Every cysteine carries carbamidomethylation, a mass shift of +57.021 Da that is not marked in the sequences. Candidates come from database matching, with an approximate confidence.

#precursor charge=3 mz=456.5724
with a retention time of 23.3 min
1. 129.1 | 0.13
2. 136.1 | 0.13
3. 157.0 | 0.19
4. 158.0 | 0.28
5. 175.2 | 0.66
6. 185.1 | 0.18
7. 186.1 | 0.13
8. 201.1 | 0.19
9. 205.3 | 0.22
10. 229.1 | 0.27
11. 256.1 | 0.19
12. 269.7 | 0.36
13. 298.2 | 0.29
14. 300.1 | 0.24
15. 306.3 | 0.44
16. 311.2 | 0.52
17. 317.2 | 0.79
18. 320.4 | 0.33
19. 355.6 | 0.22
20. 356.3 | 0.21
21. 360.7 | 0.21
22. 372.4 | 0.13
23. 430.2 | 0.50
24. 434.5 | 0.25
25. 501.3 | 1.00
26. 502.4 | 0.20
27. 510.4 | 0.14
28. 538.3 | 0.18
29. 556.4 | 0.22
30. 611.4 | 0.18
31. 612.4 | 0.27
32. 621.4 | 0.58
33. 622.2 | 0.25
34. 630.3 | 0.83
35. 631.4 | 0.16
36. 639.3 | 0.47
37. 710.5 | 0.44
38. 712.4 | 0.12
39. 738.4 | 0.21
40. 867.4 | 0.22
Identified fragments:
  175.2 y1
  317.2 y3
  430.2 y4
  501.3 y5
  630.3 y6
  205.3 b3^2
  538.3 b4
  269.7 b4^2
  639.3 b5
  320.4 b5^2
  738.4 b6
  867.4 b7
  434.5 b7^2
  157.0 y1-18
  300.1 y3-17
  612.4 y6-18
  712.4 y7-17
  356.3 y7-18^2
  621.4 b5-18
  360.7 b6-18^2
  502.4 y5+i
  622.2 b5-18+i
  631.4 y6+i
Candidate: HRDETVEAIAAR (0.99)
Mods: none; Formula: C56H94N20O20; Theoretical neutral mass: 1366.6953 Da; Matched intensity: 67%; Bond coverage: 8 of 11; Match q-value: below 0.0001; Protein's organism: Mycolicibacterium smegmatis; Observed mass: 1366.695 Da

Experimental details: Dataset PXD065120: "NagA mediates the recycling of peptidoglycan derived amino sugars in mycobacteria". organism=Mycolicibacterium smegmatis. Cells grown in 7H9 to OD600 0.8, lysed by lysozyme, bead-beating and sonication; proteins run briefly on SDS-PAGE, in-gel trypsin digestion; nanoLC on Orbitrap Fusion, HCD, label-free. Sample details: material: whole cells; medium: Middlebrook 7H9; time: mid-exponential phase (OD600 0.8); genotype: nagA deletion mutant. Protease for the digest: trypsin. Instrument of acquisition: Orbitrap Fusion. Expect fragment mass errors of up to 0.5 m/z.